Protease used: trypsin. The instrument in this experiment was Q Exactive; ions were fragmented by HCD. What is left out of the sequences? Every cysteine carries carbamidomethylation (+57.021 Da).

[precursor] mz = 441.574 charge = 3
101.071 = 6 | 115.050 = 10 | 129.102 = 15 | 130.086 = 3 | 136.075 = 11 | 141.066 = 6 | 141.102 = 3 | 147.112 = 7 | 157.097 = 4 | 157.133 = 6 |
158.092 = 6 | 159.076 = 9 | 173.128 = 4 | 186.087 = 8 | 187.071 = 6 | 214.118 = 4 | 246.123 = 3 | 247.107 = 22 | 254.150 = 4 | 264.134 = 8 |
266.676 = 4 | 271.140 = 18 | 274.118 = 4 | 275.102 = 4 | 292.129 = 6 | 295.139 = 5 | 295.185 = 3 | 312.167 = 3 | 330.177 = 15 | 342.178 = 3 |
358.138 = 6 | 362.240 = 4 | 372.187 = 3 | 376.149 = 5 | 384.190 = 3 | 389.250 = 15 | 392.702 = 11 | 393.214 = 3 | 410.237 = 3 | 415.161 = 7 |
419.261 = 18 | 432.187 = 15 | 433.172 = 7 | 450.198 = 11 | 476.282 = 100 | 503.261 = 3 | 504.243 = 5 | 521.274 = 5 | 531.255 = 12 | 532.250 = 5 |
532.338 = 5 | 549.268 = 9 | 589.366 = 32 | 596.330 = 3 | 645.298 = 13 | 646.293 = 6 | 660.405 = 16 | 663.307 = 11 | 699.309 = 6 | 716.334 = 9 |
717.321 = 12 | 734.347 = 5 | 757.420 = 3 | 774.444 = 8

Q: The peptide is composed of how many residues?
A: It has 11 residues.

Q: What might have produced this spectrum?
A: QYTGVNAISK(gg)K
Confidence: almost certain, 99%

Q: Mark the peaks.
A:
* 147.112 = y1
* 389.250 = y2
* 476.282 = y3
* 589.366 = y4
* 295.185 = y4^2
* 660.405 = y5
* 774.444 = y6
* 292.129 = b2
* 450.198 = b4
* 549.268 = b5
* 663.307 = b6
* 734.347 = b7
* 129.102 = y1-H2O
* 130.086 = y1-NH3
* 757.420 = y6-NH3
* 274.118 = b2-H2O
* 275.102 = b2-NH3
* 376.149 = b3-NH3
* 432.187 = b4-H2O
* 433.172 = b4-NH3
* 531.255 = b5-H2O
* 645.298 = b6-H2O
* 716.334 = b7-H2O
* 717.321 = b7-NH3
* 101.071 = a1
* 264.134 = a2
* 521.274 = a5
* 141.066 = int TG-H2O
* 157.097 = int GV
* 158.092 = int NA-CO
* 159.076 = int TG
* 186.087 = int NA
* 214.118 = int VN
* 271.140 = int GVN
* 312.167 = int SK(gg)-H2O
* 330.177 = int SK(gg)
* 342.178 = int GVNA
* 372.187 = int TGVN
* 136.075 = immonium Y

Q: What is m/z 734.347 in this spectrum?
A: m/z 734.347 is b7: the first 7 residues (QYTGVNA), charge 1+.

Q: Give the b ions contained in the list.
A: b2, b4, b5, b6 and b7.